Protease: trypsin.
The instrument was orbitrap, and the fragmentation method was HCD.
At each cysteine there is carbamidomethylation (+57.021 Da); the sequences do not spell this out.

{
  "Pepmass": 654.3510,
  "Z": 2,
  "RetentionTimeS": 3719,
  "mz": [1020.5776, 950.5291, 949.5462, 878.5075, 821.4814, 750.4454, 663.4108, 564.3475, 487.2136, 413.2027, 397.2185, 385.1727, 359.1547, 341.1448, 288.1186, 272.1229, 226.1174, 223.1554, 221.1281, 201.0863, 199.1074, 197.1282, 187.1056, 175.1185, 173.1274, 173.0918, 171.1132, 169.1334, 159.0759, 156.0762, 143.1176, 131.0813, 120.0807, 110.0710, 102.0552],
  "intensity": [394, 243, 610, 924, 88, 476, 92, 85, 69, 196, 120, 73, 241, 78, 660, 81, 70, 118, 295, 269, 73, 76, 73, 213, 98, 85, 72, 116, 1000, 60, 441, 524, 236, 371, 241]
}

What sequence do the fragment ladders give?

At charge 2+, a precursor m/z of 654.3510 gives a neutral mass of 1306.687 Da.

We read the y series from the C-terminus, starting from water plus a proton (19.018):
y1 175.1185: +156.1007 = R
y ion 564.3475: +389.2290 = a gap, left open
y ion 663.4108: +99.0633 = V
y ion 750.4454: +87.0346 = S
y ion 821.4814: +71.0360 = A
y ion 878.5075: +57.0261 = G
y ion 949.5462: +71.0387 = A
y ion 1020.5776: +71.0314 = A
From the final y ion to the whole peptide (MH+): 287.12 = possibly T + W

b ladder, read from the N-terminal end, beginning with a proton (1.007):
b2 159.0759: +158.0686 = possibly A + S, or G + T
b3 288.1186: +129.0427 = E
b4 359.1547: +71.0361 = A
b ion 487.2136: +128.0589 = possibly Q, or A + G

What the steps support is <158.0686>EAAGASV<389.2290>R; they leave the rest open.

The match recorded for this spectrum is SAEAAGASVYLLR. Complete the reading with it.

158.0686 Da is SA, whose residues add up to 158.069.
389.2290 Da is YLL, whose residues add up to 389.231.
Peptide mass: 1306.688 Da (calculated).

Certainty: secure
What each peak is:
- immonium E, 102.06
- a2, 131.08
- b2, 159.08
- internal AE-CO, 173.09
- y1, 175.12
- internal SV, 187.11
- internal AE, 201.09
- internal AEA, 272.12
- b3, 288.12
- b4-H2O, 341.14
- b4, 359.15
- b6, 487.21
- y4, 564.35
- y5, 663.41
- y6, 750.45
- y7, 821.48
- y8, 878.51
- y9, 949.55
- y10, 1020.58